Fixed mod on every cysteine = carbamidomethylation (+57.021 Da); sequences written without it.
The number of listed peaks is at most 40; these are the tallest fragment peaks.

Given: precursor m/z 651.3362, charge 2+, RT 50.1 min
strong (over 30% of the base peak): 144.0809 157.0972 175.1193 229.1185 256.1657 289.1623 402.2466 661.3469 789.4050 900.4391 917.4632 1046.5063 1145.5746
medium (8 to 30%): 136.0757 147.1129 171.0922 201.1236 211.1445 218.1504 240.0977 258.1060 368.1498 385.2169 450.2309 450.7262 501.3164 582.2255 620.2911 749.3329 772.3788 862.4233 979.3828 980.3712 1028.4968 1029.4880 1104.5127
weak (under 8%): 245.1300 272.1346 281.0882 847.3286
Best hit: GVVEQQCVLNR - near certain, 99%
Mods: only the fixed ones; Precursor error: +1.6 ppm; Explained intensity: 69%; Protein match: Very long-chain specific acyl-CoA dehydrogenase, mitochondrial (A0A8R2LU12); Position in protein: 528-538; Observed mass: 1300.658 Da
Fragment annotation:
157.0972: b2+
175.1193: y1+
201.1236: VE-CO internal
229.1185: VE internal
256.1657: b3+
272.1346: y2-NH3+
289.1623: y2+
385.2169: y3-NH3+
402.2466: y3+
450.7262: y7-NH3++
501.3164: y4+
661.3469: y5+
772.3788: y6-NH3+
789.4050: y6+
917.4632: y7+
1028.4968: y8-H2O+
1029.4880: y8-NH3+
1046.5063: y8+
1145.5746: y9+

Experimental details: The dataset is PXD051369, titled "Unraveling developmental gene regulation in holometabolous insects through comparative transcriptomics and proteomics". Taxonomy: Bombyx mori. Sample conditions: material: whole animal; time: egg, freshly laid (white); stage: egg. The proteins underwent trypsin digestion. Acquired on Orbitrap Exploris 480 with HCD.